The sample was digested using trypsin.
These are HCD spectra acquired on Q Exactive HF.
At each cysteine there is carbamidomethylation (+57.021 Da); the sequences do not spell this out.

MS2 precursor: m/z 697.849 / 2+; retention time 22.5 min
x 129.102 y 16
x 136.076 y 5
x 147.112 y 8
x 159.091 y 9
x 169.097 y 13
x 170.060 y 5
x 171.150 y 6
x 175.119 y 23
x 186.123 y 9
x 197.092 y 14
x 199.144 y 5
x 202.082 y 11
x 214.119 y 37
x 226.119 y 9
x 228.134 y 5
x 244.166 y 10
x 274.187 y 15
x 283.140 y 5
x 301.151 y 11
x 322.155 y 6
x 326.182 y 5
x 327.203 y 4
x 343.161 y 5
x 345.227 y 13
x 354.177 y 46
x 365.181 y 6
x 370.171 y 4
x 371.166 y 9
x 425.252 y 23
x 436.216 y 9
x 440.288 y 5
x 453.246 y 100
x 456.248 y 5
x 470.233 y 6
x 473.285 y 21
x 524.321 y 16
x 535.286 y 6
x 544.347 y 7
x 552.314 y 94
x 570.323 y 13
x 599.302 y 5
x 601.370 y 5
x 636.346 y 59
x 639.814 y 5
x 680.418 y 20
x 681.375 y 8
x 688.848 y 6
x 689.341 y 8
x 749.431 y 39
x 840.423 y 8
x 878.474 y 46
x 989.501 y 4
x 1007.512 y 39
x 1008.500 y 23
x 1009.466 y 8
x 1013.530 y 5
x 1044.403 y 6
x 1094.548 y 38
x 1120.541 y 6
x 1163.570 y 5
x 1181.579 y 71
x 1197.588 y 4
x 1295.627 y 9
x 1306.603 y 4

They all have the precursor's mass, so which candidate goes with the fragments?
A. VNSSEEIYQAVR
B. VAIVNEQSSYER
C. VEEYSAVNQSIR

Answer: A, VNSSEEIYQAVR. The b and y ions that match come to 13 for A, 2 for B and 2 for C.

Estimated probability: 0.99
Fragment assignments:
y1 175.119
y2 274.187
y3 345.227
y4 473.285
y5 636.346
y6 749.431
y7 878.474
y8 1007.512
y9 1094.548
y10 1181.579
y11 1295.627
b2 214.119
b3 301.151
y8-H2O 989.501
y10-H2O 1163.570
b2-NH3 197.092
b3-H2O 283.140
b4-H2O 370.171
a2 186.123
p-H2O²⁺ 688.848
p-NH3²⁺ 689.341
int(NS) 202.082
Y immonium 136.076